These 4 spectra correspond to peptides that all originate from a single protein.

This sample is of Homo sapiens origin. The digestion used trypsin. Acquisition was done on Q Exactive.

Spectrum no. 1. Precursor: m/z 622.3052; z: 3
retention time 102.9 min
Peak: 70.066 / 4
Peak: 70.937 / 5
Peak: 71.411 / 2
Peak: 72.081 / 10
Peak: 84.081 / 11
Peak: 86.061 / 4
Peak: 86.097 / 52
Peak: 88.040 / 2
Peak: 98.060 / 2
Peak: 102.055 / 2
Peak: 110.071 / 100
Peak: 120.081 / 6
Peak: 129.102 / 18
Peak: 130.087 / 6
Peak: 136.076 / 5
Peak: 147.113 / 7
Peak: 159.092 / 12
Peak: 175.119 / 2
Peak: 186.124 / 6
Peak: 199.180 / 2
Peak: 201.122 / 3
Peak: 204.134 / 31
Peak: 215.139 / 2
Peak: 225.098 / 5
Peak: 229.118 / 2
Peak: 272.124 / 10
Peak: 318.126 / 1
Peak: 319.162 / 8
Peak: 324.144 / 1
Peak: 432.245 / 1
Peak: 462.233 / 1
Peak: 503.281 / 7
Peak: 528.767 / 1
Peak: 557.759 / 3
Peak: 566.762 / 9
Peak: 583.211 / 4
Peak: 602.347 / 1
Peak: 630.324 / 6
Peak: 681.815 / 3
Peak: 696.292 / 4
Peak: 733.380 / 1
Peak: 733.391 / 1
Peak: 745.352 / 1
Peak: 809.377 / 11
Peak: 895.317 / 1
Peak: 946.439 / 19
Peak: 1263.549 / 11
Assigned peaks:
m/z 72.081: imm. V
m/z 84.081: imm. K-NH3
m/z 86.097: imm. L/I
m/z 88.040: imm. D
m/z 102.055: imm. E
m/z 110.071: imm. H
m/z 129.102: y1-H2O
m/z 130.087: y1-NH3
m/z 147.113: y1
m/z 159.092: imm. W
m/z 186.124: y2-H2O
m/z 201.122: internal LD-CO
m/z 204.134: y2
m/z 225.098: b2
m/z 229.118: internal LD
m/z 318.126: internal WM
m/z 319.162: y3
m/z 324.144: internal HW
m/z 432.245: y4
m/z 503.281: y5
m/z 528.767: y9^2+
m/z 557.759: b9-H2O^2+
m/z 566.762: b9^2+
m/z 583.211: b5
m/z 602.347: y6
m/z 681.815: b11^2+
m/z 696.292: b6
m/z 733.391: y7
m/z 809.377: b7
m/z 946.439: b8
m/z 1263.549: b10
Peptide call: HSDNELLHWMVALDGK, very strong

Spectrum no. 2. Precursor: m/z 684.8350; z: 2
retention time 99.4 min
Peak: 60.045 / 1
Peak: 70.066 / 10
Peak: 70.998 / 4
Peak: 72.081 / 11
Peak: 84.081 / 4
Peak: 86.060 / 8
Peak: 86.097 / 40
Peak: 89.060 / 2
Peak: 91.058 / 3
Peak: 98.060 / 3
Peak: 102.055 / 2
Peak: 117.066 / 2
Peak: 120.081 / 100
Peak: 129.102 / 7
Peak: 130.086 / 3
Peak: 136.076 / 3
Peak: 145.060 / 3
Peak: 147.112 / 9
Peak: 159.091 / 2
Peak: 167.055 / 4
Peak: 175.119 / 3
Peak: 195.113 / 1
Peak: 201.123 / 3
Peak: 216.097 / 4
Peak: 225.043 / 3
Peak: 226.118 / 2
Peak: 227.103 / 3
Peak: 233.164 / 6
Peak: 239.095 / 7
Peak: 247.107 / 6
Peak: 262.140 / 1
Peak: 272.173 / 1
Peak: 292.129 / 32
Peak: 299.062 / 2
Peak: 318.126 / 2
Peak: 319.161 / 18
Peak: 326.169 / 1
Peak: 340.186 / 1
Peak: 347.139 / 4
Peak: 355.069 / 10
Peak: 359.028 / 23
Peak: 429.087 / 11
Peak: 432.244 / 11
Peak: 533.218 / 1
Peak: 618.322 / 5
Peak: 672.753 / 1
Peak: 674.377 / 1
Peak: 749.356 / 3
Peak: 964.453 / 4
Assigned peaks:
m/z 60.045: a1
m/z 84.081: imm. K-NH3
m/z 86.097: imm. L/I
m/z 117.066: a2
m/z 120.081: imm. F
m/z 129.102: y1-H2O
m/z 130.086: y1-NH3
m/z 145.060: b2
m/z 147.112: y1
m/z 159.091: imm. W
m/z 201.123: internal LS
m/z 216.097: internal SQ
m/z 262.140: y2
m/z 292.129: b3
m/z 318.126: internal MW
m/z 319.161: y3
m/z 347.139: internal SQM
m/z 432.244: y4
m/z 533.218: internal SQMW
m/z 618.322: y5
m/z 749.356: y6
m/z 964.453: y8
Peptide call: SGFLSQMWIGDK, very strong

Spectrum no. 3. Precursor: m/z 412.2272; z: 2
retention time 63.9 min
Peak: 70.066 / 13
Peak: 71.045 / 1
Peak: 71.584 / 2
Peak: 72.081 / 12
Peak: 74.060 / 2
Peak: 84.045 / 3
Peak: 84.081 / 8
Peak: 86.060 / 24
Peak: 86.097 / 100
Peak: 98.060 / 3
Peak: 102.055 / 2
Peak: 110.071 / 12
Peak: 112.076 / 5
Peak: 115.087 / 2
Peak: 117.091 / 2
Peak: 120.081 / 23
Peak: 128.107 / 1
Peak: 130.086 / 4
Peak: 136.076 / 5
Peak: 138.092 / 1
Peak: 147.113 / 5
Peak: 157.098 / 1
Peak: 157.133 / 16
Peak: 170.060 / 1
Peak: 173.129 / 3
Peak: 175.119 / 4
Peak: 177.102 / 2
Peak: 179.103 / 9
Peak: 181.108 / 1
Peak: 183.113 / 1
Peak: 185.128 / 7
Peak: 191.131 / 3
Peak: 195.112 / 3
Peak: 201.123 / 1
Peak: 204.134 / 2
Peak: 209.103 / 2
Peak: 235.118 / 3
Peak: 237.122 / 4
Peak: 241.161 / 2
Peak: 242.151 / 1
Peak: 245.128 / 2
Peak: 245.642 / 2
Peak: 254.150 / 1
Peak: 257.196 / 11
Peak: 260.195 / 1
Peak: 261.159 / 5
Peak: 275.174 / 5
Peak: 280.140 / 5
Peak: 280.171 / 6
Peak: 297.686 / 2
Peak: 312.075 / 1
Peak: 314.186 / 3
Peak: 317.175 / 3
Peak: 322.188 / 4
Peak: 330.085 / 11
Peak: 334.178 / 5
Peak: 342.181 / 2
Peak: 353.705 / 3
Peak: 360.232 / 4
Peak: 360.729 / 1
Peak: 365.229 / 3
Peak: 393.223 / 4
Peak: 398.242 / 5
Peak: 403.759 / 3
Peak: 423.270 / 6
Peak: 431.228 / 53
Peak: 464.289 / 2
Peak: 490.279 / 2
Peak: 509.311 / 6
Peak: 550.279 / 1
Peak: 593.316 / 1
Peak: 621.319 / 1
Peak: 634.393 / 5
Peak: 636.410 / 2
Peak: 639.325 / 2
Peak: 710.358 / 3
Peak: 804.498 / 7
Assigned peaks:
m/z 70.066: imm. P
m/z 86.097: imm. L/I
m/z 110.071: imm. H
m/z 120.081: imm. F
m/z 157.133: a2
m/z 181.108: internal AH-CO
m/z 185.128: b2
m/z 195.112: internal PP
m/z 209.103: internal AH
m/z 235.118: internal HP
m/z 237.122: y2
m/z 245.128: internal PF
m/z 245.642: b5^2+
m/z 280.140: internal AAH
m/z 334.178: y3
m/z 342.181: internal PPF
m/z 365.229: a4
m/z 393.223: b4
m/z 431.228: y4
m/z 490.279: b5
m/z 639.325: y6
m/z 710.358: y7
Peptide call: LAAHPPFA, strong

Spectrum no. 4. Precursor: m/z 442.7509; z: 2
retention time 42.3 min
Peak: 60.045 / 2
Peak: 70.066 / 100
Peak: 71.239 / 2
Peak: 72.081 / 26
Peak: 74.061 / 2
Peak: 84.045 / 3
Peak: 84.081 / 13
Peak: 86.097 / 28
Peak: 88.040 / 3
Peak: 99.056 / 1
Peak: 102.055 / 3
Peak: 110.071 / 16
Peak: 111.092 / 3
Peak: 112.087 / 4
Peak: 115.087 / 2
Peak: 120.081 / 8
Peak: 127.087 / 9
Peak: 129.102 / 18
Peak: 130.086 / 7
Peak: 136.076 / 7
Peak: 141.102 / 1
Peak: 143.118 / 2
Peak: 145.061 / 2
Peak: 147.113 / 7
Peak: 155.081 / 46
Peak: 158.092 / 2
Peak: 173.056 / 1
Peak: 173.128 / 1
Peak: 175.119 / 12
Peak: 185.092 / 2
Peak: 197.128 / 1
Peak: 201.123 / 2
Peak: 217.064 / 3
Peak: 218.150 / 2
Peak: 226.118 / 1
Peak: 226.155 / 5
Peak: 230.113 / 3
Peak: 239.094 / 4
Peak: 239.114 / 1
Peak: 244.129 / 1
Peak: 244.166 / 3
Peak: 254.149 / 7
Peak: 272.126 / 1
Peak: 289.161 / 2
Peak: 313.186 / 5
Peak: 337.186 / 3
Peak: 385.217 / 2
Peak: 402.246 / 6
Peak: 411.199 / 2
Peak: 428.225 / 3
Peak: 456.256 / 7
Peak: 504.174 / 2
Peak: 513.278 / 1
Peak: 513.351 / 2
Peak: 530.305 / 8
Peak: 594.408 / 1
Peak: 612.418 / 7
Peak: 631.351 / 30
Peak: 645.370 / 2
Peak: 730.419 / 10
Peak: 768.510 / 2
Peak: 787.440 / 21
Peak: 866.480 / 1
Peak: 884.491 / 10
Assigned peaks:
m/z 70.066: imm. P
m/z 72.081: imm. V
m/z 74.061: imm. T
m/z 84.045: imm. Q-NH3
m/z 86.097: imm. L/I
m/z 112.087: imm. R-NH3
m/z 127.087: a2
m/z 155.081: b2
m/z 158.092: y1-NH3
m/z 173.128: internal VT-CO
m/z 175.119: y1
m/z 201.123: internal VT
m/z 226.155: a3
m/z 230.113: internal TQ
m/z 254.149: b3
m/z 289.161: y2
m/z 337.186: b4-H2O
m/z 385.217: y3-NH3
m/z 402.246: y3
m/z 513.278: y4-NH3
m/z 530.305: y4
m/z 631.351: y5
m/z 730.419: y6
m/z 787.440: y7
m/z 884.491: p
Peptide call: PGVTQLNR, very strong

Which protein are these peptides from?
Beta-galactosidase (lacZ, P00722, Escherichia coli).

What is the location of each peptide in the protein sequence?
PGVTQLNR (20-27), LAAHPPFA (28-35), HSDNELLHWMVALDGK (647-662), SGFLSQMWIGDK (763-774).

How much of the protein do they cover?
A total of 44 of 1024 residues (4%).